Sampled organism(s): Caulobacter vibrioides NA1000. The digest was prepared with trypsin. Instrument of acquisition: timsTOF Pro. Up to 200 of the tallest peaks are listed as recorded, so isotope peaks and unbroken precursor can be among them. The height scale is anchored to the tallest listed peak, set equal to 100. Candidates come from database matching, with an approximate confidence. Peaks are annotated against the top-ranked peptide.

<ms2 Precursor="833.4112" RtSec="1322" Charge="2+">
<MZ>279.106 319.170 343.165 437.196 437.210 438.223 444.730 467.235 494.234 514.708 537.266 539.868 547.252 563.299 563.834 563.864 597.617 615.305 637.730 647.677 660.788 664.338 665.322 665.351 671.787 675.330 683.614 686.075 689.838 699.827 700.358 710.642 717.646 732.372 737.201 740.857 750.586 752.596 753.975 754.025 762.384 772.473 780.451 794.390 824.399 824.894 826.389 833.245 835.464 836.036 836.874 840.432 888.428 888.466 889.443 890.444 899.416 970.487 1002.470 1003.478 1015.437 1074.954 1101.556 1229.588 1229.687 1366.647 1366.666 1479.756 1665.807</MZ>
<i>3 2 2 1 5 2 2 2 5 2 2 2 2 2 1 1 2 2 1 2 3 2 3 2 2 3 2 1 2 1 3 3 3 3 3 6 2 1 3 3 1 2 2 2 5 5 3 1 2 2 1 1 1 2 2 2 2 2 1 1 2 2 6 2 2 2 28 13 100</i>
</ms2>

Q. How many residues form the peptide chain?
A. Residues: 16.

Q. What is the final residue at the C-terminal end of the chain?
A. R (arginine).

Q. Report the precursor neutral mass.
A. Applying (m/z − 1.00728) × 2 yields 1664.808 Da.

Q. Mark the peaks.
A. 319.170: y3+ +GSR | 563.299: y5+ +LM | 700.358: y6+ +H | 888.428: y8+ +ST | 1002.470: y9+ +N | 1101.556: y10+ +V | 1229.588: y12+ +GA | 615.305: y12++ | 1366.666: y13+ +H | 1479.756: y14+ +I | 437.210: b4+ | 494.234: b5+ +G | 664.338: b7+ +AV | 675.330: y13-NH3++ | 547.252: b6-H2O+ | 665.322: b13-H2O++ | 824.399: precursor-H2O++ | 1665.807: precursor+ | 824.894: precursor-H2O++ M+1

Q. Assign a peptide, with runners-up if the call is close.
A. {"ADIHGAVNSTHLMGSR": "near certain"}